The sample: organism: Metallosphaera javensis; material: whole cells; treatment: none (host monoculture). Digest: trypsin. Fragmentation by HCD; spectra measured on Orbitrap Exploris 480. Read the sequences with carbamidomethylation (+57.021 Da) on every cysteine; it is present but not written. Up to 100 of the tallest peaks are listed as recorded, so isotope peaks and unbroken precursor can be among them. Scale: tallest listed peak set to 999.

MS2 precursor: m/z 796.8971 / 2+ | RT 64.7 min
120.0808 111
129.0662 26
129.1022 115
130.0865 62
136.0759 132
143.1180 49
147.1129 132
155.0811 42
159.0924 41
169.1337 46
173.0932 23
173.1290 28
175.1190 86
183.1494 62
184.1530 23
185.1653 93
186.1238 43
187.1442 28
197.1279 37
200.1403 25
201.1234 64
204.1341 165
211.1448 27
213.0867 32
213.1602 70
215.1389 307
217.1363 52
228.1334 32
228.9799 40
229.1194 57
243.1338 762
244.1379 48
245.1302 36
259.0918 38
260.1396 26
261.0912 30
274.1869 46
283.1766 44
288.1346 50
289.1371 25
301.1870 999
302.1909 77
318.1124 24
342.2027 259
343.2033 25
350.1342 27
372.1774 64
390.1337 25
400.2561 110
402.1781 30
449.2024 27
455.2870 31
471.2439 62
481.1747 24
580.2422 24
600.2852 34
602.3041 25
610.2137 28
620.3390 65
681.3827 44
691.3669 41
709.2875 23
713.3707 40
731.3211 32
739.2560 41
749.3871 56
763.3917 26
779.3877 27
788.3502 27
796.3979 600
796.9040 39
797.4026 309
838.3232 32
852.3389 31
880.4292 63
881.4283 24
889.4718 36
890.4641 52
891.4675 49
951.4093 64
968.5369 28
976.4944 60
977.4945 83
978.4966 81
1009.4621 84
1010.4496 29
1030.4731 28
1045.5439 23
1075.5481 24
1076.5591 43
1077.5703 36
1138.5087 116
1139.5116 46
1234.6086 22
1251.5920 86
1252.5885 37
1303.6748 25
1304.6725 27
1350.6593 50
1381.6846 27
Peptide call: IEVLEEMEGYVPGK [secure, 99%]
Formula: C71H113N15O24S | Calculated monoisotopic mass: 1591.7804 Da | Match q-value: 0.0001 | Observed mass: 1591.780 Da | Stretches of unproven order: I1-E2
Fragment ions:
- 147.1129: y1
- 204.1341: y2
- 301.1870: y3
- 400.2561: y4
- 620.3390: y6
- 749.3871: y7
- 880.4292: y8
- 1009.4621: y9
- 1138.5087: y10
- 1251.5920: y11
- 1350.6593: y12
- 243.1338: b2
- 342.2027: b3
- 455.2870: b4
- 713.3707: b6
- 1030.4731: b9
- 129.1022: y1-H2O
- 130.0865: y1-NH3
- 186.1238: y2-H2O
- 283.1766: y3-H2O
- 215.1389: a2
- 155.0811: int(PG)
- 169.1337: int(VP-CO)
- 185.1653: int(VL-CO)
- 197.1279: int(VP)
- 201.1234: int(EV-CO)
- 213.1602: int(VL)
- 229.1194: int(EV)
- 259.0918: int(EE)
- 261.0912: int(EM)
- 318.1124: int(MEG)
- 350.1342: int(EGY)
- 372.1774: int(LEE)
- 390.1337: int(EEM)
- 449.2024: int(EGYV)
- 471.2439: int(EVLE)
- 481.1747: int(MEGY)
- 136.0759: immonium Y
- 244.1379: b2 isotope
- 302.1909: y3 isotope
- 343.2033: b3 isotope
- 881.4283: y8 isotope
- 1139.5116: y10 isotope
- 1252.5885: y11 isotope